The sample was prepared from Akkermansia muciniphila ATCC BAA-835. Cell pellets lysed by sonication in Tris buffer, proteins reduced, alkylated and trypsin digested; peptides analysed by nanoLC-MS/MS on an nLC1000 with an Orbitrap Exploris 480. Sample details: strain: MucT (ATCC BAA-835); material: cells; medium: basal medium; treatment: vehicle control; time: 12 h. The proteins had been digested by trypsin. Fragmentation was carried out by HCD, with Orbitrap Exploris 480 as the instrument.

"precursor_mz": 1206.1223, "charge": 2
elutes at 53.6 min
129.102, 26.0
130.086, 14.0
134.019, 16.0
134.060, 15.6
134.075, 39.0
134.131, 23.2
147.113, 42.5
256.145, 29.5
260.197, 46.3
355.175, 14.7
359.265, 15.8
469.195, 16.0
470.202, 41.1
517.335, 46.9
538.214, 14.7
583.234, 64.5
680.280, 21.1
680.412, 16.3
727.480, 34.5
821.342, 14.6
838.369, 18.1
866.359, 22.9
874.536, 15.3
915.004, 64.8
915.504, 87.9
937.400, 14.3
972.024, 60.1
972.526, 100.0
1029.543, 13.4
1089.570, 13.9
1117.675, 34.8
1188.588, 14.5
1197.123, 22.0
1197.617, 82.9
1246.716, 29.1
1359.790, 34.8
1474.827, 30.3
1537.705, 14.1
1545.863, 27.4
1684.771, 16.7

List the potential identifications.
[Gln->pyro-Glu]-QLEDNPWADIESRFPIGTVIK
Match probability: 99%

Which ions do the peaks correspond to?
972.526 -> y17^2+ isotope, 915.504 -> y16^2+ isotope, 1197.617 -> prec-NH3^2+, 915.004 -> y16^2+, 583.234 -> b5, 972.024 -> y17^2+, 517.335 -> y5, 260.197 -> y2, 147.113 -> y1, 470.202 -> int. PWAD, 1117.675 -> y10, 1359.790 -> y12, 727.480 -> y7, 1474.827 -> y13, 1246.716 -> y11, 1545.863 -> y14, 129.102 -> y1-H2O, 866.359 -> b7, 1197.123 -> prec-H2O^2+, 680.280 -> b6, 838.369 -> a7, 1684.771 -> b14, 680.412 -> y12^2+, 469.195 -> b4, 359.265 -> y3, 874.536 -> y8, 355.175 -> int. PWA, 937.400 -> b8, 1537.705 -> b13, 130.086 -> y1-NH3, 1029.543 -> y18^2+

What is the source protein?
30S ribosomal protein S1 (Amuc_0247, B2UME1), residues 342 to 362.

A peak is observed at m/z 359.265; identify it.
Peak m/z 359.265 -> y3: the last 3 residues (VIK), charge 1+.

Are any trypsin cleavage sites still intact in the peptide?
1: after R13.